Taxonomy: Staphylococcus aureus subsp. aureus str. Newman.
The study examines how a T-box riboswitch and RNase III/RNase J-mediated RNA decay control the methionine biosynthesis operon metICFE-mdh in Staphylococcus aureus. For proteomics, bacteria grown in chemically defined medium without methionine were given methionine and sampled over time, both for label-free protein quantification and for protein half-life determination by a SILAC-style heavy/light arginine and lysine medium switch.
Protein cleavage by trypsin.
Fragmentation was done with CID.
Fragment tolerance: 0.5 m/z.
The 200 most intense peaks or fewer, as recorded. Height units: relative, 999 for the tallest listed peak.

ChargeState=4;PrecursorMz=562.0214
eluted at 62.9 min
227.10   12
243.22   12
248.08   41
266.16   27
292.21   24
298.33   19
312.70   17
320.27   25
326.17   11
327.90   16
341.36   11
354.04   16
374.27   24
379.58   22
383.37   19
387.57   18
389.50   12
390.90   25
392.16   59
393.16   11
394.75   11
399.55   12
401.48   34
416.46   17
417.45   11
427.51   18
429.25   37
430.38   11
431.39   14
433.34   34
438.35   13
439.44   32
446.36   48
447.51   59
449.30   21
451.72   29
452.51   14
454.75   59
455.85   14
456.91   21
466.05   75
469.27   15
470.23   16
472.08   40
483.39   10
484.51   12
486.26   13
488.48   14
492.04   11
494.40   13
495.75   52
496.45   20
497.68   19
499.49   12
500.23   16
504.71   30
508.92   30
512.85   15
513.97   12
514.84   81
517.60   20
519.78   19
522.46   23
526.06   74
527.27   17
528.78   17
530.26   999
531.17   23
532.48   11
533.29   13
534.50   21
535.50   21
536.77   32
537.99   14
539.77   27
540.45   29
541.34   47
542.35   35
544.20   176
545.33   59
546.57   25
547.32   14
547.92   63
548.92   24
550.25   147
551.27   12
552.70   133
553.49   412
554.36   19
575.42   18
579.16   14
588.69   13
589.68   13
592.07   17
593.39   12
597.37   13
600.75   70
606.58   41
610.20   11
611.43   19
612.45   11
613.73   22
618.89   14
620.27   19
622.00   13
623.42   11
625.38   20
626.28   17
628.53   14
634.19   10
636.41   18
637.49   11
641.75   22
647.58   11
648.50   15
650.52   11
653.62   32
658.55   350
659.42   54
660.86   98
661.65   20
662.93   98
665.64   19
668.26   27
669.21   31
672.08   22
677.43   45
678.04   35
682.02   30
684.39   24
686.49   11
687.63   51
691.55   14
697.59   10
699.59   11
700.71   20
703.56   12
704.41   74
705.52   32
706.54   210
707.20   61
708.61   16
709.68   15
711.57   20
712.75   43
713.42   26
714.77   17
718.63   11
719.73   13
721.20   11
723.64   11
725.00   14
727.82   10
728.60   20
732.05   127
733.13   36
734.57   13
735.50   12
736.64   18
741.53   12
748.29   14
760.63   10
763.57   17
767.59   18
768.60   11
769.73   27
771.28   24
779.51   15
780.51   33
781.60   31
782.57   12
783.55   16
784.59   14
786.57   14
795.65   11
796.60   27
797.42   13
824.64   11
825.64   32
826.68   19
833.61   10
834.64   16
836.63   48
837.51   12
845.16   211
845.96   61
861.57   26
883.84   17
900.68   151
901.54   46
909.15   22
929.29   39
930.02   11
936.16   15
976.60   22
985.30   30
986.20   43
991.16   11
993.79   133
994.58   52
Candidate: GAHYKPEFPERNDEEWLK
How sure: 0.99
Explained intensity: 18%; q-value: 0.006; From protein: succinate dehydrogenase (sdhA, A0A0H3K851); Residues: 530-547; Organism: Staphylococcus aureus; Neutral mass: 2244.056 Da; Order taken from the database: G1-A2, Y4-K5, P6-E7, P9-D13, L17-K18
Peak identities:
mz,ion
446.36,y3
704.41,y5
658.55,y10^2
732.05,y11^2
845.16,y13^2
660.86,y15^3
706.54,y16^3
266.16,b3
993.79,b16^2
662.93,b16^3
705.52,y5 iso1